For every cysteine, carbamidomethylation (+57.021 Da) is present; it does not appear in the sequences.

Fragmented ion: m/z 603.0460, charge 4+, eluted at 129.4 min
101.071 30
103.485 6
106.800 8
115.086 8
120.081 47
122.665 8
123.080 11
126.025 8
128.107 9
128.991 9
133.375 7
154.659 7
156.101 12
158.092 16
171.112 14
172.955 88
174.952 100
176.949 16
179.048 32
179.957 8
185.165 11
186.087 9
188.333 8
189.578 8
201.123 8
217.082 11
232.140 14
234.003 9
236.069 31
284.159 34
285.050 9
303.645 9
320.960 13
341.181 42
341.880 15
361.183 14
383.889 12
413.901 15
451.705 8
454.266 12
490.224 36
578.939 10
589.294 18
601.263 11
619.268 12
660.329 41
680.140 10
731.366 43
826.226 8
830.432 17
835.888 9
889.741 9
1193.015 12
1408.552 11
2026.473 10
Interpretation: TASEMVLADDNFATIVAAVEEGR
Confidence: 90%
Lower-ranked matches: none found
Modifications: none | Error: +0.8 ppm | Cleavages seen: 8 of 22 | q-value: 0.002
Identified fragments: y2+ at 232.140, y3+ at 361.183, y4+ at 490.224, y5+ at 589.294, y6+ at 660.329, y7+ at 731.366, y8+ at 830.432, b6+ at 619.268, y1-NH3+ at 158.092, b6-H2O+ at 601.263, imm F at 120.081

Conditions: Source species: Brugia malayi. Conditions of this sample: material: whole worms; time: adult female; treatment: PNGase F deglycosylation in 18O water; extract: total tryptic peptides (no enrichment). Digestion: trypsin. The peptide ions were fragmented by HCD; the mass spectrometer was Q Exactive.